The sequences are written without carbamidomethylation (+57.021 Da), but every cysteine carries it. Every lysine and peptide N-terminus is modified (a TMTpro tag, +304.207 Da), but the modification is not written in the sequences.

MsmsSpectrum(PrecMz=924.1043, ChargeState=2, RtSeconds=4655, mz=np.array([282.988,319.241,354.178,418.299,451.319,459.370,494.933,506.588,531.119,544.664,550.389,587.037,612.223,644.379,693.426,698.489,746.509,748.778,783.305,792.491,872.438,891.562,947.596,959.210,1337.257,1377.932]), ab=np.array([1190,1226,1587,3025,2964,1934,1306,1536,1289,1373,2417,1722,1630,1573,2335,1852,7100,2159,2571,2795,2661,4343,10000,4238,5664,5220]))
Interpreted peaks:
m/z 451.319: y1
m/z 550.389: y2
m/z 746.509: y4
m/z 418.299: b1
m/z 693.426: b3
m/z 792.491: b4
m/z 891.562: b5
Peptide matches: {"IFQVVPIPVVK": "99%"}
Theoretical neutral mass: 1846.1941 Da
Precursor error: -0.0 ppm
Bonds covered: 7 of 10
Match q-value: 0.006
Source protein: Cell migration-inducing and hyaluronan-binding protein (CEMIP, Q8WUJ3)
Species: Homo sapiens
Measured neutral mass: 1846.194 Da

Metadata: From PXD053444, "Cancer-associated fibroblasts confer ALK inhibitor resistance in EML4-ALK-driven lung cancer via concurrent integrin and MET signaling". The sample material stems from Homo sapiens. Experimental condition: run type: fraction series; extract: whole proteome (no phospho-enrichment); tmt channels: vehicle (DMSO) or ALK inhibitor (AL1), monoculture or coculture with fibroblasts, 4 replicates each; fraction: 13. The enzyme used for digestion was trypsin. Instrument used: Q Exactive.